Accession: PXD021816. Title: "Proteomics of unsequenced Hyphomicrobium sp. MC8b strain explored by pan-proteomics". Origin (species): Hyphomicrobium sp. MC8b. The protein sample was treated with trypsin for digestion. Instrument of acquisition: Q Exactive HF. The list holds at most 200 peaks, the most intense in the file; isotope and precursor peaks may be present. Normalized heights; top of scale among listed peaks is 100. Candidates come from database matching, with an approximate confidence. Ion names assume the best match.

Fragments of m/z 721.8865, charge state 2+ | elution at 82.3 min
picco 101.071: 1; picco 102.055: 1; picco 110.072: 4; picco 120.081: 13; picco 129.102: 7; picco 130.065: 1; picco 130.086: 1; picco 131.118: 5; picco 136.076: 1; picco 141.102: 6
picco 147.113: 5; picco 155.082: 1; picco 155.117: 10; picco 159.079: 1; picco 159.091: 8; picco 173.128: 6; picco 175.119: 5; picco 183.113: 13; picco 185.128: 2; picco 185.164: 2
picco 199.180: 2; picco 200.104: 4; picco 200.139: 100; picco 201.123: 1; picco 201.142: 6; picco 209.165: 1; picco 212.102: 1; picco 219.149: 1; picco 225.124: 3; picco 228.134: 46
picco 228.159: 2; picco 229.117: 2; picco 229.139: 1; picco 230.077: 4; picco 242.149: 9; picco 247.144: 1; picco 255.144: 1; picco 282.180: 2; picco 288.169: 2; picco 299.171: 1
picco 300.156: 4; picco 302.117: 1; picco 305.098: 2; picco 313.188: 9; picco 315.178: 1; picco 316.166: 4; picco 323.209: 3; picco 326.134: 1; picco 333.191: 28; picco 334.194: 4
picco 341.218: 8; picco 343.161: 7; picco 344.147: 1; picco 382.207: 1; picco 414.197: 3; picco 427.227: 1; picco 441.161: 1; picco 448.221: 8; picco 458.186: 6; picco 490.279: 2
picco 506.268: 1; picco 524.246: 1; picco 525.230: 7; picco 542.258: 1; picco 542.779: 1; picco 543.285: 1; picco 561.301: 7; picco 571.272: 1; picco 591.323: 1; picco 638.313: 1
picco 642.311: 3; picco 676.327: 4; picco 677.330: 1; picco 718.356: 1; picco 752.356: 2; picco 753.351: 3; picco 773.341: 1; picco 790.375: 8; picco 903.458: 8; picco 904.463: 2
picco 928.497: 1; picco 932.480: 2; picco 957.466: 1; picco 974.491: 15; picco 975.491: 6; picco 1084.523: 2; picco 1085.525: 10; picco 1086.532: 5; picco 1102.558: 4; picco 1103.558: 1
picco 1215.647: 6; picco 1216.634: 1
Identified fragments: 101.071: immonium Q; 129.102: y1-H2O+; 130.086: y1-NH3+; 147.113: y1+; 159.091: immonium W; 185.128: AL internal; 200.104: QA internal; 200.139: a2+; 201.123: DL-CO internal; 201.142: a2+ isotope; 228.134: b2+; 229.117: DL internal; 229.139: b2+ isotope; 230.077: ND internal; 242.149: IQ internal; 299.171: ALN internal; 313.188: IQA internal; 316.166: y2-NH3+; 323.209: b3-H2O+; 333.191: y2+; 334.194: y2+ isotope; 341.218: b3+; 343.161: LND internal; 344.147: DLD internal; 414.197: ALND internal; 427.227: QALN internal; 448.221: y3+; 458.186: NDLD internal; 542.779: y9-H2O++; 543.285: y9-H2O++ isotope; 561.301: y4+; 676.327: y5+; 677.330: y5+ isotope; 773.341: y6-NH3+; 790.375: y6+; 903.458: y7+; 904.463: y7+ isotope; 957.466: y8-NH3+; 974.491: y8+; 975.491: y8+ isotope; 1084.523: y9-H2O+; 1085.525: y9-NH3+; 1086.532: y9-NH3+ isotope; 1102.558: y9+; 1103.558: y9+ isotope; 1215.647: y10+
Proposed peptide: NIIQALNDLDWK
Assignment confidence: 0.99
Modified residues: none
Calculated mass: 1441.7565 Da
Error: +1.3 ppm
Bond coverage: 10 of 11
Residues whose order the peaks leave open: N1-I2